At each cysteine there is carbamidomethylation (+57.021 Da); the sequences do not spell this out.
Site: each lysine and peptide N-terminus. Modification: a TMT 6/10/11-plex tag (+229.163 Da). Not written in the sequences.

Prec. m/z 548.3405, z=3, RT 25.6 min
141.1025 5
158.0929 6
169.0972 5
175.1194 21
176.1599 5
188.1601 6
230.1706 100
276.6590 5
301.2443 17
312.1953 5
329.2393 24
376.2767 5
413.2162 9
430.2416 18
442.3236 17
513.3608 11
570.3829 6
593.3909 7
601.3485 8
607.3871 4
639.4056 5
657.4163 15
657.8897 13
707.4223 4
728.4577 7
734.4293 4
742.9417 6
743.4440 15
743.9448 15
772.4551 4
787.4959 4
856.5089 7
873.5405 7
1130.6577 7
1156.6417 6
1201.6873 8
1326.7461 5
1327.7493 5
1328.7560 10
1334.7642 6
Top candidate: VLAGSAQKPASR
Confidence: 0.99
Mods: only the fixed ones; Intensity explained: 72%; Bonds covered: 9 of 11; Protein: Pyruvate dehydrogenase E1 component subunit alpha, somatic form, mitochondrial (Pdha1, P35486); Residues: 11-22; Species: Mus musculus
Interpreted peaks:
141.10  internal-PA-CO
158.09  y1-NH3
169.10  internal-PA
175.12  y1
230.17  cleaved tag
301.24  a1
329.24  b1
413.22  y4-NH3
430.24  y4
442.32  b2
513.36  b3
570.38  b4
601.35  y10(2+)
607.39  b8(2+)
639.41  b5-H2O
657.42  b5
657.89  y11(2+)
728.46  b6
787.50  y5
856.51  b7
1130.66  y9
1201.69  y10

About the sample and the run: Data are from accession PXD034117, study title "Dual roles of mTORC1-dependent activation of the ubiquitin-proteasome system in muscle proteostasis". Material from Mus musculus was analysed. The sample: material: skeletal muscle. The protease used was trypsin. For these measurements the instrument was Q Exactive HF.